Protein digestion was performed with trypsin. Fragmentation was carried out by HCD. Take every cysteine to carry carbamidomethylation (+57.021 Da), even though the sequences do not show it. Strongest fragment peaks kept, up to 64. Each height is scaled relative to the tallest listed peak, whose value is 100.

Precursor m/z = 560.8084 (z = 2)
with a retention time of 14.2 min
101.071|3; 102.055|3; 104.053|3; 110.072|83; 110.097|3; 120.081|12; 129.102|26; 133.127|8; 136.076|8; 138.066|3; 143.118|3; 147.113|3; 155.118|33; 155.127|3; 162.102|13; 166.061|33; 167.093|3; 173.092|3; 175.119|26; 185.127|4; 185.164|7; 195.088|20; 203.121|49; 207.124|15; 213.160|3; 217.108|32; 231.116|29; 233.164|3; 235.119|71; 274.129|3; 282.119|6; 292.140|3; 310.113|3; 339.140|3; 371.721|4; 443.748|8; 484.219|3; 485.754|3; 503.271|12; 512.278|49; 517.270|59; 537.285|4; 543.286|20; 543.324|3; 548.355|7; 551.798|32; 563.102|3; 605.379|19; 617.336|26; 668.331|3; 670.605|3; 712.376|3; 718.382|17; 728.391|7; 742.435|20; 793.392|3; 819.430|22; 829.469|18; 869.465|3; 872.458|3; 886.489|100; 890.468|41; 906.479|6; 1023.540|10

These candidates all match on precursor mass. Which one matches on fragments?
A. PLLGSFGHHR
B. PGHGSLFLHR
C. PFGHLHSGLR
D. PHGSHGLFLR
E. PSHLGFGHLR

The answer is D.

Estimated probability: 0.90
Assignments: 175.119 = y1, 548.355 = y4, 605.379 = y5, 742.435 = y6, 371.721 = y6++, 829.469 = y7, 886.489 = y8, 443.748 = y8++, 1023.540 = y9, 512.278 = y9++, 235.119 = b2, 292.140 = b3, 869.465 = y8-NH3, 503.271 = y9-H2O++, 217.108 = b2-H2O, 274.129 = b3-H2O, 668.331 = b7-H2O, 207.124 = a2, 551.798 = precursor-H2O++, 167.093 = internal HG-CO, 195.088 = internal HG, 282.119 = internal HGS, 339.140 = internal GSHG, 110.072 = imm. H, 120.081 = imm. F